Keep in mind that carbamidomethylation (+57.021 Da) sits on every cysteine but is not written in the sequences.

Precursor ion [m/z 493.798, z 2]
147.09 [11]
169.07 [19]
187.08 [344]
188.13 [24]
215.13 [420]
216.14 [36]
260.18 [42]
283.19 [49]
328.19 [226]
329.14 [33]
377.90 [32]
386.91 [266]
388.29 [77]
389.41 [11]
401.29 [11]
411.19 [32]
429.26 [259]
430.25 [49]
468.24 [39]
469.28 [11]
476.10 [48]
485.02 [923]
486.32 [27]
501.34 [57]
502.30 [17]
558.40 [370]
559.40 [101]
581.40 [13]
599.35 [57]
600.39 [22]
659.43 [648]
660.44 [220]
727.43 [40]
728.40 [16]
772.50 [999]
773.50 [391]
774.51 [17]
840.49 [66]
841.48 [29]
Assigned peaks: 147.09 -> y1, 260.18 -> y2, 388.29 -> y3, 501.34 -> y4, 558.40 -> y5, 659.43 -> y6, 772.50 -> y7, 386.91 -> y7²⁺, 215.13 -> b2, 328.19 -> b3, 429.26 -> b4, 486.32 -> b5, 599.35 -> b6, 727.43 -> b7, 840.49 -> b8, 377.90 -> y7-H2O²⁺, 411.19 -> b4-H2O, 468.24 -> b5-H2O, 187.08 -> a2, 485.02 -> parent-H2O²⁺, 389.41 -> y3 13C, 430.25 -> b4 13C, 502.30 -> y4 13C, 559.40 -> y5 13C, 600.39 -> b6 13C, 660.44 -> y6 13C, 728.40 -> b7 13C, 773.50 -> y7 13C, 841.48 -> b8 13C
First choice: DVLTGLQLK 99%
Modifications: none
Share of listed intensity explained: 96%
Backbone bonds with an ion: 7 of 8
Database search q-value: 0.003
Residues whose order the peaks leave open: D1-V2

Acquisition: Synthetic tryptic peptide pools, 1 h LC gradient, Orbitrap Fusion Lumos, DDA with HCD, ion trap CID, ETD fragmentation methods. Recorded for this sample: run type: standard; material: synthetic tryptic peptide pool. These are CID spectra. Fragment masses are of low resolution, good to about 0.5 m/z. The peptides are synthetic standards.